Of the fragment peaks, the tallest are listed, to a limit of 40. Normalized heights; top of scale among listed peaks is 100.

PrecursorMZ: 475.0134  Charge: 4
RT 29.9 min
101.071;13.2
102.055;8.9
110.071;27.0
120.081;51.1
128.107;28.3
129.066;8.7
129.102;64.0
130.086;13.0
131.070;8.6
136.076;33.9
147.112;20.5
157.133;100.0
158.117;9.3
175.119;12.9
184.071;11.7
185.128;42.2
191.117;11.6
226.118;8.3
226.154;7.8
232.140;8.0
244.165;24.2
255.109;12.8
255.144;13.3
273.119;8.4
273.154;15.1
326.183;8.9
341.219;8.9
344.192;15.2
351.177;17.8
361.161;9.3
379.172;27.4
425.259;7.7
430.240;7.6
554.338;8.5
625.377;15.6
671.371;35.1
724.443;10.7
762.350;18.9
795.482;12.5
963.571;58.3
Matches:
#1 ALAGSGVPGSHPAAVAGRPPK 99%
Modifications: none | Molecular formula: C83H137N27O24 | Monoisotopic mass: 1896.0330 Da | Backbone bonds with an ion: 10 of 20 | Species: Mus musculus
Ion assignments:
a2 157.133
y1-18 129.102
y10 963.571
b2 185.128
y14^2+ 671.371
int(PGSH) 379.172
imm H 110.071
y2 244.165
y1 147.112
y6 625.377
int(AG-28) 101.071
y1-17 130.086
y8 795.482
y7 724.443
y3 341.219
int(AG) 129.066
y5 554.338
int(AGSG) 273.119
y2-18 226.154

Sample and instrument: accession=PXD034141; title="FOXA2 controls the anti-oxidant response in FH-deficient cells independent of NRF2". Taxonomy: Mus musculus. Conditions of this sample: strain: Fh1fl/fl cell line; material: cells; genotype: wild type (Fh1 floxed); time: 48 hours culture; extract: RIME immunoprecipitation, on-bead tryptic digest. Proteolysis: trypsin. Which instrument and fragmentation? Q Exactive HF and HCD.